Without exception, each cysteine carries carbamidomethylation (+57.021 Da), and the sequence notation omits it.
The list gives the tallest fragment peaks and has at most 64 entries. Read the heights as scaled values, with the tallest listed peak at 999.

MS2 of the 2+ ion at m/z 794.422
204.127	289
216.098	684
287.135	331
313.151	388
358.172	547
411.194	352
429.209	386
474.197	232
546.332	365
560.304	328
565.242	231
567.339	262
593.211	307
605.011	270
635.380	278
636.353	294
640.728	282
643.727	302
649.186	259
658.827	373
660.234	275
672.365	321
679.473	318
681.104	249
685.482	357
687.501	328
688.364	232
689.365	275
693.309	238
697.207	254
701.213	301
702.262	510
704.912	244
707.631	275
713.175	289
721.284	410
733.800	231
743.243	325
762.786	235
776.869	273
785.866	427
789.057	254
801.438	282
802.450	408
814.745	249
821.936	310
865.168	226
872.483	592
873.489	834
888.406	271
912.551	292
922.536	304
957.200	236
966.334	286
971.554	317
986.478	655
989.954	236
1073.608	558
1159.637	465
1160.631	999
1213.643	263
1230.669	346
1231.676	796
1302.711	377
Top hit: SGAAAASTVALQLGADGK
Match probability: 0.99
Next best: -
Modified residues: none; Elemental formula: C66H114N20O25; Calculated mass: 1586.8264 Da; Intensity explained: 21%; Bond coverage: 8 of 17; Species: Toxoplasma gondii
Peak annotations:
560.304 y6
688.364 y7
872.483 y9
971.554 y10
1159.637 y12
1230.669 y13
216.098 b3
287.135 b4
358.172 b5
429.209 b6
1213.643 y13-17
411.194 b6-18

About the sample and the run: Material from Toxoplasma gondii ME49 was analysed. Sample conditions: extract: streptavidin enrichment of biotinylated proteins, in-gel tryptic digest. Protein digestion was performed with trypsin.